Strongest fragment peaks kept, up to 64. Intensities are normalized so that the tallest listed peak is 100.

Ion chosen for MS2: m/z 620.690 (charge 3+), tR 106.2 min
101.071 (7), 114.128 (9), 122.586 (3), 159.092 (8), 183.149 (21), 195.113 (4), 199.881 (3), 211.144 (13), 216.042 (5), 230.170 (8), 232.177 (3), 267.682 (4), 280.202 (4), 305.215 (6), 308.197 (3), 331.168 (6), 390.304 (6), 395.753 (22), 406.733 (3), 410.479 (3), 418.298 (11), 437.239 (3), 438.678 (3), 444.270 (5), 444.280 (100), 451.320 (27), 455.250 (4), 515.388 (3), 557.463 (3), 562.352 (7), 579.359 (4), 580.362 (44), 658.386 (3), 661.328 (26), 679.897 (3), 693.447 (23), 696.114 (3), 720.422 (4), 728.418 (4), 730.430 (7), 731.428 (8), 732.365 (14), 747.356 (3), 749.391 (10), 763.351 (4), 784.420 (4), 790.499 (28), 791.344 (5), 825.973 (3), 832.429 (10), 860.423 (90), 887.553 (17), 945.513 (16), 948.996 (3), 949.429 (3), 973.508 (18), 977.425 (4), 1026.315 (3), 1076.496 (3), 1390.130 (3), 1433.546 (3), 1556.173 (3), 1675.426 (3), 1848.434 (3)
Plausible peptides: {"(+304.21)-LY(+79.97)AQIPPIEK(+304.21)": "almost certain, 99%"}
Modifications: a TMTpro tag on the N-terminus, phosphorylation on Y2 and a TMTpro tag on K10
Formula: C72[13C]14H141N14[15N]4O24P
Bond coverage: 9 of 9
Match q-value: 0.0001
Source protein: Dynein axonemal light chain 1 (DNAL1, Q4LDG9)
Position in protein: 30-39
Measured neutral mass: 1859.048 Da
Assignments:
101.071	immonium Q
183.149	internal IP-CO
195.113	internal PP
211.144	internal IP
216.042	immonium Y(ph)
305.215	cleaved tag
308.197	internal IPP
390.304	a1
395.753	y4 2+
418.298	b1
437.239	internal PPIE
444.280	y5 2+
451.320	y1
562.352	y2-H2O
580.362	y2
661.328	b2
693.447	y3
732.365	b3
790.499	y4
832.429	a4
860.423	b4
887.553	y5
945.513	a5
973.508	b5

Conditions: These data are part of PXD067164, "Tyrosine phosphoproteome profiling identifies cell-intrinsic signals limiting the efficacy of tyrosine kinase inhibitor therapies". The sample analysed here came from Homo sapiens. Sample conditions: material: cultured cancer cells; medium: RPMI-1640 with 10% FBS; extract: phosphotyrosine peptide immunoprecipitation then Fe-NTA enrichment. Enzyme used for proteolysis: trypsin. Instrument = Orbitrap Exploris 480; fragmentation = HCD.